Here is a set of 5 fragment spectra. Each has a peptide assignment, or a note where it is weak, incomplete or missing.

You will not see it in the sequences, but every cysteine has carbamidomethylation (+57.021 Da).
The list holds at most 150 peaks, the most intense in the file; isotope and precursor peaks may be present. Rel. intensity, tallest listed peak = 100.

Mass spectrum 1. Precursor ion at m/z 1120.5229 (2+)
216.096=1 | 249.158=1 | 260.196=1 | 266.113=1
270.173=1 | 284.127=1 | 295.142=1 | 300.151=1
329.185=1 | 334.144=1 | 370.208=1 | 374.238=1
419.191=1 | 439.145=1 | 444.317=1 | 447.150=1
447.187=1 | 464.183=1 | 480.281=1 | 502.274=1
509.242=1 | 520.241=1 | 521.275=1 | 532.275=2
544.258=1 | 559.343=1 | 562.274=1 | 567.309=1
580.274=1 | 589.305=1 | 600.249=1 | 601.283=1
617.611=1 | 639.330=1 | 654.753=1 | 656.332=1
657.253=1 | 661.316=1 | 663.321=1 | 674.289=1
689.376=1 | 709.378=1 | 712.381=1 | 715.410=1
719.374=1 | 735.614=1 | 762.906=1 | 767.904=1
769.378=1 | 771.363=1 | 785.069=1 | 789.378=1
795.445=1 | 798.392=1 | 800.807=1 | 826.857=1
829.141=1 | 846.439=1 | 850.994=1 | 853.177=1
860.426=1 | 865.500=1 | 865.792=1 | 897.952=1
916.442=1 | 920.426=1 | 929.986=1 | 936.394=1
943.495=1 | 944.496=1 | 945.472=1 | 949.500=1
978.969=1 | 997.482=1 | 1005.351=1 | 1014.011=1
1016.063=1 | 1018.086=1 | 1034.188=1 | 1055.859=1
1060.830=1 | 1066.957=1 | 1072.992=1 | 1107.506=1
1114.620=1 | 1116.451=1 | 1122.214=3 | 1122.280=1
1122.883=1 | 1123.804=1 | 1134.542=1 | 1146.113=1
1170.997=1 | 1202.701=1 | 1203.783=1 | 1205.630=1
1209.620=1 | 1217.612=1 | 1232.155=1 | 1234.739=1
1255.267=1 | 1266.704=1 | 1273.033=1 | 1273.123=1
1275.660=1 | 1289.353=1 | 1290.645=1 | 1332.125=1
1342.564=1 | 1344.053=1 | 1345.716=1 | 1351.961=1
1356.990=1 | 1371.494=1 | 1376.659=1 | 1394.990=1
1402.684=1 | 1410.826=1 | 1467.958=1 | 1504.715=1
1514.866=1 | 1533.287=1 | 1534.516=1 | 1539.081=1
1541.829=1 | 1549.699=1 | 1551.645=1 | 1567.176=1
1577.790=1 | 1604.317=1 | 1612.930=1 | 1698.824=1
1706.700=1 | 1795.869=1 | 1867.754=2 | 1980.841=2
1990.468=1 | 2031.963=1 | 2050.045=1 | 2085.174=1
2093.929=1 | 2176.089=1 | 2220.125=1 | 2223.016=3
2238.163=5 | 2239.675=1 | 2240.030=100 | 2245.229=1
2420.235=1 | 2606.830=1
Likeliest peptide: GPEYLTQMWHFMCDALIK
Estimated confidence: probable
Other candidates: nothing close
Explained intensity: 67% | Backbone bonds with an ion: 12 of 17 | From protein: Importin-5 (Ipo5, Q8BKC5) | Residues: 738-755 | Taxon: Mus musculus
Fragment ions: y2 260.196 | y4 444.317 | y5 559.343 | y6 719.374 | y8 997.482 | y9 1134.542 | y15++ 978.969 | b4 447.187 | b6 661.316 | b7 789.378 | b15 1867.754 | b16 1980.841 | b17 2093.929 | b3-H2O 266.113 | b7-H2O 771.363 | a4 419.191 | precursor 2240.030

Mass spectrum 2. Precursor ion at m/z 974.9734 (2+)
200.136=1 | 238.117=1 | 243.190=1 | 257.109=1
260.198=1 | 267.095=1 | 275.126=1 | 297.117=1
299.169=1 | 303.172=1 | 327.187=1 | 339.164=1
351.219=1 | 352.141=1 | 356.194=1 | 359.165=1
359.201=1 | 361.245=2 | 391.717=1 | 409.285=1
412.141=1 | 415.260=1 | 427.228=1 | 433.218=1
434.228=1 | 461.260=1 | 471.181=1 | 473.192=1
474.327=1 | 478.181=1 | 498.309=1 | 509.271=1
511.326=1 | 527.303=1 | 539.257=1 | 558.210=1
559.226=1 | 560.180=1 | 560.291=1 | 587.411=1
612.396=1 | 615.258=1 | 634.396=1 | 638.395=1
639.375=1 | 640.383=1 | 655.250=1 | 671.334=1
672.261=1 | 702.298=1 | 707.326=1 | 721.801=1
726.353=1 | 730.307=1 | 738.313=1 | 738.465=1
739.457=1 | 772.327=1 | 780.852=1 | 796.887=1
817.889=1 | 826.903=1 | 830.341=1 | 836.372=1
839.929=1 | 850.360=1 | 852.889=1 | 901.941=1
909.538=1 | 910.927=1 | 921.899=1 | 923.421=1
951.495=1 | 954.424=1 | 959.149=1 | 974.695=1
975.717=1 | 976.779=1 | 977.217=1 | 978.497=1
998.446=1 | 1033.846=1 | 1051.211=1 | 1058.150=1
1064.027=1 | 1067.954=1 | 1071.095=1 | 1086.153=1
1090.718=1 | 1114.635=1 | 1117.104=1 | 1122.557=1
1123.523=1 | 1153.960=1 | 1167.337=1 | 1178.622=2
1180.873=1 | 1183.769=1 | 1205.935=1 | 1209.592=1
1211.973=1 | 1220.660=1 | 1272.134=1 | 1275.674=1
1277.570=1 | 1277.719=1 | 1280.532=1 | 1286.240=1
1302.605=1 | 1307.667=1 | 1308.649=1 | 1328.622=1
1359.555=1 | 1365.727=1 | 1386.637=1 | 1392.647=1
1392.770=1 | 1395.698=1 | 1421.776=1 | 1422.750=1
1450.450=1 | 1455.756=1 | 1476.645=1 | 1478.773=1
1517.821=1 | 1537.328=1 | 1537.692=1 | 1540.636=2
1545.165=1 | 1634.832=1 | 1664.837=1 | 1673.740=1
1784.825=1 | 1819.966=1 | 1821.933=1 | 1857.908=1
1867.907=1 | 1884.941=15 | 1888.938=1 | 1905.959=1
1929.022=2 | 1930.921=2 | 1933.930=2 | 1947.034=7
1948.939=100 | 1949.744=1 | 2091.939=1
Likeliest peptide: M[Oxidation]HWSNVGGLCGM[Oxidation]ILTLK
Estimated confidence: probable
Other candidates: nothing close
Explained intensity: 60% | Backbone bonds with an ion: 10 of 16 | From protein: Zinc phosphodiesterase ELAC protein 2 (Elac2, Q80Y81) | Residues: 105-121 | Taxon: Mus musculus
Fragment ions: y2 260.198 | y3 361.245 | y4 474.327 | y5 587.411 | y8 951.495 | y11 1178.622 | y12 1277.719 | y14 1478.773 | y15 1664.837 | b3 471.181 | b4 558.210 | b5 672.261 | b9 998.446 | b13++ 738.313 | y11-CH4SO 1114.635 | b2-H2O 267.095 | b6-CH4SO 707.326 | b15-H2O++ 836.372 | b16-H2O 1784.825 | a2 257.109 | precursor 1948.939

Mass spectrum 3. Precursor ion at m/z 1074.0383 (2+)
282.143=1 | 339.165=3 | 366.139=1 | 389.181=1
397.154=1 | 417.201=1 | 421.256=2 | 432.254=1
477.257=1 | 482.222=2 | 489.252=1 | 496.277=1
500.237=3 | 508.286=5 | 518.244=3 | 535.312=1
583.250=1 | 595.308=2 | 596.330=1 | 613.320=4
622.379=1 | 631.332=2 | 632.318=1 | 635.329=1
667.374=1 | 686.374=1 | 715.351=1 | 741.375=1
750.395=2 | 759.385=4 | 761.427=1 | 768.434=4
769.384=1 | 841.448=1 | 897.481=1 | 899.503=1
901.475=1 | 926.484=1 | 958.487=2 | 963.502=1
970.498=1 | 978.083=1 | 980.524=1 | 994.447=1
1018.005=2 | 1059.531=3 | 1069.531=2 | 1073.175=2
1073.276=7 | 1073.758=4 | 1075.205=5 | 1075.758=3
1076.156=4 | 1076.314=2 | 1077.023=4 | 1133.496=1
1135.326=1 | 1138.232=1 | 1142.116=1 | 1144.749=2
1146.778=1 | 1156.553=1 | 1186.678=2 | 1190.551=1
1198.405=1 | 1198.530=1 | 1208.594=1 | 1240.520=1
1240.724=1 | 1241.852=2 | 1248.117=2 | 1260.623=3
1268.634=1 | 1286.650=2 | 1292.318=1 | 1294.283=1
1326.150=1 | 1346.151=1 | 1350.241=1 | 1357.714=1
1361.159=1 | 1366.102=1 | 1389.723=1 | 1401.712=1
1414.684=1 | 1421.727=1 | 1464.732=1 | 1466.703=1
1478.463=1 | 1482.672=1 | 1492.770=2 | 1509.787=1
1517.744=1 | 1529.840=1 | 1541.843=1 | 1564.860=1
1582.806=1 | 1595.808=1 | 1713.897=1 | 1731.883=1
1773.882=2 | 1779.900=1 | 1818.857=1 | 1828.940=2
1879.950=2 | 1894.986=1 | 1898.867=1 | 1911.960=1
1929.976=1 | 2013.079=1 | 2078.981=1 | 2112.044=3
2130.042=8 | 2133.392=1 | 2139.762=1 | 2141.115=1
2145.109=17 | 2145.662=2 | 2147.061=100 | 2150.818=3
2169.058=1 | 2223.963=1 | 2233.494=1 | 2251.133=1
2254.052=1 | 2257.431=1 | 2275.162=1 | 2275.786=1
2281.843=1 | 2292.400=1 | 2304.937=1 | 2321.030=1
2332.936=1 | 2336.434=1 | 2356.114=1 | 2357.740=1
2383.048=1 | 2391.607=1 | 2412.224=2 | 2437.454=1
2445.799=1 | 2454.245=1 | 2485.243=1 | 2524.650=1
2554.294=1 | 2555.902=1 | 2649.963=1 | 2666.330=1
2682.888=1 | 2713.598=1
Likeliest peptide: ESTVTLQQAEYEFLSFVR
Estimated confidence: probable
Other candidates: nothing close
Explained intensity: 41% | Backbone bonds with an ion: 10 of 17 | From protein: Oligoribonuclease, mitochondrial (Rexo2, Q9D8S4) | Residues: 112-129 | Taxon: Mus musculus
Fragment ions: y3 421.256 | y4 508.286 | y6 768.434 | y7 897.481 | y9++ 595.308 | y10 1260.623 | b4 417.201 | b5 518.244 | b6 631.332 | b7 759.385 | b9 958.487 | b5-H2O 500.237 | b6-H2O 613.320 | b7-H2O 741.375 | b10-H2O 1069.531 | precursor 2147.061

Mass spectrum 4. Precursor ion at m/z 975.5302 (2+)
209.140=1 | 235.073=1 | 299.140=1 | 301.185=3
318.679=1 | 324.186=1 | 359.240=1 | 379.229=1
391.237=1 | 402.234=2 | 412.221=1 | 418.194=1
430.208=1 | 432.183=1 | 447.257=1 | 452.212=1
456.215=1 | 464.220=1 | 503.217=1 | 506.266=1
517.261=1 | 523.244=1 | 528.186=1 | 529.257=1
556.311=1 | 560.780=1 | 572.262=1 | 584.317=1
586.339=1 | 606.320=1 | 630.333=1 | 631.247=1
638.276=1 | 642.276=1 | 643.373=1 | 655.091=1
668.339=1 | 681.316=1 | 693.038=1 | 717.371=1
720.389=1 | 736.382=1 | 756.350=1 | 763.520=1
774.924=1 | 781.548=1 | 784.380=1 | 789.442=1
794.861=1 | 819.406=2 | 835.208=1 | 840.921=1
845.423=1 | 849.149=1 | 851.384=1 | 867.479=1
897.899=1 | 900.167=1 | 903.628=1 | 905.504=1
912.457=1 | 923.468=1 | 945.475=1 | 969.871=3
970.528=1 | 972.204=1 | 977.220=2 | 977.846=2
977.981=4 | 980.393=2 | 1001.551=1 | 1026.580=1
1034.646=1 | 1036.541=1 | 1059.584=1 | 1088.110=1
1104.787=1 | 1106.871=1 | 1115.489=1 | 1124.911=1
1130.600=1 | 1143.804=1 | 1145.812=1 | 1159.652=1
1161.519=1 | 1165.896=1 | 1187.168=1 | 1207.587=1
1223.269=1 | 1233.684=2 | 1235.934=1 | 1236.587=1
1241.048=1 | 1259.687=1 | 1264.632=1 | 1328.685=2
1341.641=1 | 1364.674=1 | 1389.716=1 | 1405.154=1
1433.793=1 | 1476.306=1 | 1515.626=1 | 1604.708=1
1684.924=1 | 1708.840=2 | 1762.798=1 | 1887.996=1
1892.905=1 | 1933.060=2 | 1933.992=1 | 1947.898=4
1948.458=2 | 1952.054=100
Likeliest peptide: RESHSILTPLVSLDTPGK
Estimated confidence: possible
Other candidates: nothing close
Fragment ions: y3 301.185 | y4 402.234 | y5 517.261 | y7 717.371 | y10 1026.580 | y15++ 789.442 | b11 1233.684 | b13 1433.793 | b14++ 774.924

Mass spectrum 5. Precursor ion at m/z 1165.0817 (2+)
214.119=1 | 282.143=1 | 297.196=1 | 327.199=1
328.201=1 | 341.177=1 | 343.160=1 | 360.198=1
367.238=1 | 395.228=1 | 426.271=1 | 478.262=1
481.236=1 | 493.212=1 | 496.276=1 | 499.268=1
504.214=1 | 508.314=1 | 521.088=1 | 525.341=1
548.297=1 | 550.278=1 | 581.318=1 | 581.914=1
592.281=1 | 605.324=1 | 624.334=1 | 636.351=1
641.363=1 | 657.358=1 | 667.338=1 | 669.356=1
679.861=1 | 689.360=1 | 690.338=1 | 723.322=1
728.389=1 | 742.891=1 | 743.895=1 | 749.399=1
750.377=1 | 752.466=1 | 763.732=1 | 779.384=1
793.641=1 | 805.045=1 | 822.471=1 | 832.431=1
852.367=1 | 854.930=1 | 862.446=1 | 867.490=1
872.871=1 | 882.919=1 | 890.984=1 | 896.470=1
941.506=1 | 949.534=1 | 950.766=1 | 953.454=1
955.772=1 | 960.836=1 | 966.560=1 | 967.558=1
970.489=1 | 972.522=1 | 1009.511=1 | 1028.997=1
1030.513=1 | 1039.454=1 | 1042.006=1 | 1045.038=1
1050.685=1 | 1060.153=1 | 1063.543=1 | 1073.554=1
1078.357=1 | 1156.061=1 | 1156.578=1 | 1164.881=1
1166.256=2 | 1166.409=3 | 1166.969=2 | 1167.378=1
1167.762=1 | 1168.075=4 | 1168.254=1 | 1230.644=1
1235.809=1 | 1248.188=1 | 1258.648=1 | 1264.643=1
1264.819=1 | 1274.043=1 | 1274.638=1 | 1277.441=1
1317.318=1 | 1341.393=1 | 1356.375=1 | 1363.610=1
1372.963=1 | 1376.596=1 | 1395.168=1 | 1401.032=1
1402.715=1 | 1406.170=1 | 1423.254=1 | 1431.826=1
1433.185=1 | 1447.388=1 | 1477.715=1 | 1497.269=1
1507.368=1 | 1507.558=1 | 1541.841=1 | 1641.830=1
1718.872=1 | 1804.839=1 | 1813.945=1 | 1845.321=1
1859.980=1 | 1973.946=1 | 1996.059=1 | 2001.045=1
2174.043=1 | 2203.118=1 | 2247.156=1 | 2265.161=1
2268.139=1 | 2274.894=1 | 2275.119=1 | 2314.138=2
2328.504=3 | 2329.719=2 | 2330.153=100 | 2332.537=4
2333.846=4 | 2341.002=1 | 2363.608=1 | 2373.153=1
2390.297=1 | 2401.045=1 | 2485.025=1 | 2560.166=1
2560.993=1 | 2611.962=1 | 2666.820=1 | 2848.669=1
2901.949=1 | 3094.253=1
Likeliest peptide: VNLVVNLDVPLDWETYM[Oxidation]HR
Estimated confidence: possible
Other candidates: nothing close
Fragment ions: y5 723.322 | y6 852.367 | y10 1363.610 | y14 1804.839 | b2 214.119 | b3 327.199 | b4 426.271 | b5 525.341 | b7 752.466 | b8 867.490 | b9 966.560 | b5-NH3 508.314 | b9-NH3 949.534 | precursor-H2O++ 1156.061 | precursor-NH3++ 1156.578

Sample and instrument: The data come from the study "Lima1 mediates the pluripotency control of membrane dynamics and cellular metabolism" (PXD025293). The biological source of the sample is Mus musculus. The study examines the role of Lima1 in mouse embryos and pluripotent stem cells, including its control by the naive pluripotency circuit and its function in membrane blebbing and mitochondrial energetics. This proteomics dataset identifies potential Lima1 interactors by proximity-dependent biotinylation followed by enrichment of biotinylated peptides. Digest: trypsin. Instrument | timsTOF Pro. The peak lists were processed by MaxQuant, which moves fragments of known charge to their 1+ m/z.